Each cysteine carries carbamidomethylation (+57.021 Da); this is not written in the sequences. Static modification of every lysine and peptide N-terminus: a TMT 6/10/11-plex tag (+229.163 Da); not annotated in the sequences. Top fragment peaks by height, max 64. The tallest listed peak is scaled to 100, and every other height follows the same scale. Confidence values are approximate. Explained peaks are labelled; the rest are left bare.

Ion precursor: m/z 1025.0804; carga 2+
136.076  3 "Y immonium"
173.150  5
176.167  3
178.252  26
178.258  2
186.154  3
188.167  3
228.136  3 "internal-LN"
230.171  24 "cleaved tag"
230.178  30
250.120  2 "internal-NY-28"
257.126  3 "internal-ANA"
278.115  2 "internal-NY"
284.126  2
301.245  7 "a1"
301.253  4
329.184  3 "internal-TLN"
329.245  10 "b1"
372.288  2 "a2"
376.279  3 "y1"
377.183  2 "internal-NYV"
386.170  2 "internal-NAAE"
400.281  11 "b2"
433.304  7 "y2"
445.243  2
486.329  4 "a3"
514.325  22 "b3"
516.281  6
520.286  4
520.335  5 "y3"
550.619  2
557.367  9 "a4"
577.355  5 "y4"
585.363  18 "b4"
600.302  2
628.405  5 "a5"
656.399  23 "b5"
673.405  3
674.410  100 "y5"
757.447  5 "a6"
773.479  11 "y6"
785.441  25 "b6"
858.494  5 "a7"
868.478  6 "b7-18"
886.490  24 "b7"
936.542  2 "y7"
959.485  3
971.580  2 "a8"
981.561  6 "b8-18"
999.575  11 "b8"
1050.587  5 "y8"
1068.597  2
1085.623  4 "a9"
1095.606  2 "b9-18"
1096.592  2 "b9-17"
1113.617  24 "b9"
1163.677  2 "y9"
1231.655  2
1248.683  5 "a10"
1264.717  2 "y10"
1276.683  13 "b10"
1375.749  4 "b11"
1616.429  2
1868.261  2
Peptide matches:
1. VANAAETLNYVPGSGK | high
Modified residues: only the fixed ones; Monoisotopic mass: 2048.1308 Da; From protein: 3-chloro-4-hydroxyphenylacetate reductive dehalogenase (cprA, P81594); Position in protein: 39-54; Stretches of unproven order: none

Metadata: organism=Desulfitobacterium hafniense DCB-2. Experimental condition: strain: DCB-2; material: cells; extract: OFF-Gel peptide fraction; fraction: 07. Protease for the digest: trypsin. The mass spectrometer used was Orbitrap Fusion Lumos, with HCD as the fragmentation method.